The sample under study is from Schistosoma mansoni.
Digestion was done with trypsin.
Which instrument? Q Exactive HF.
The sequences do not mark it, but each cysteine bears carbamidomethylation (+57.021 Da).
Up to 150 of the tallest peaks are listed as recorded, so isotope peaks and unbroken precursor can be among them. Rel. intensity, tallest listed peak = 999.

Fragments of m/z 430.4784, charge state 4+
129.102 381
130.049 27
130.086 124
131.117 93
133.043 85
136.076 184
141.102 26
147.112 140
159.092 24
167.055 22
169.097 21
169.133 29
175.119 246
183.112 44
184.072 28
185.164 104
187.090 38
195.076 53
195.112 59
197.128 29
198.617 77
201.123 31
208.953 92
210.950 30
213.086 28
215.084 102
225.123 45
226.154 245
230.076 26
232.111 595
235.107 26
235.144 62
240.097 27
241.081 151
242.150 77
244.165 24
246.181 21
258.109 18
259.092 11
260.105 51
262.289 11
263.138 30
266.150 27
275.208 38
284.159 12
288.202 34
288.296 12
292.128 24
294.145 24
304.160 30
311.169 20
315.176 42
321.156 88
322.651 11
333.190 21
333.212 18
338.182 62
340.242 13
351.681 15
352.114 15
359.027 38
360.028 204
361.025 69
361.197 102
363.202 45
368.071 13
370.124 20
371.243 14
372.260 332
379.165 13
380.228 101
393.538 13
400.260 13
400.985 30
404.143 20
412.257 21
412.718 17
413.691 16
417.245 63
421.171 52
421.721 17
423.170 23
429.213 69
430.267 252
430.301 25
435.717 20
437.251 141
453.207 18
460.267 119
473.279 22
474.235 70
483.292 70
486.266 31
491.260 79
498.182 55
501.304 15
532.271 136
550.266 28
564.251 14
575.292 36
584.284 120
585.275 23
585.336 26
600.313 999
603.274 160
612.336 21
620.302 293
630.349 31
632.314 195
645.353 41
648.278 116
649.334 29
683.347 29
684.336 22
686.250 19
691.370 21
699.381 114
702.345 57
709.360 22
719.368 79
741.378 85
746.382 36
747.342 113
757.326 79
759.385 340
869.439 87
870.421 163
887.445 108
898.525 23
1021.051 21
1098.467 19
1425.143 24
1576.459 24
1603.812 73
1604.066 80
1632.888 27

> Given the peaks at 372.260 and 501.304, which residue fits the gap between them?
The residue matching the gap of 129.044 is glutamate (E), residue mass 129.043.

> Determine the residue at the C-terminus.
K (lysine).

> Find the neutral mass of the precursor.
1717.884 Da, calculated as (m/z − 1.00728) × 4.

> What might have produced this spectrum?
- KAYQEVLQEEEPKK - 0.99

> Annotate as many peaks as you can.
147.112,y1
275.208,y2
372.260,y3
501.304,y4
630.349,y5
759.385,y6
887.445,y7
363.202,b3
491.260,b4
620.302,b5
719.368,b6
129.102,y1-H2O
130.086,y1-NH3
483.292,y4-H2O
242.150,y4-H2O²⁺
612.336,y5-H2O
741.378,y6-H2O
869.439,y7-H2O
870.421,y7-NH3
435.717,y7-NH3²⁺
183.112,b2-NH3
474.235,b4-NH3
603.274,b5-NH3
702.345,b6-NH3
421.171,internal YQE
136.076,Y immonium
Further peaks fit a co-eluting peptide: NDGDVWR [z=2] - y1 175.119, b2 230.076, y2 361.197, y3 460.267, y4 575.292, y5 632.314, y6 747.342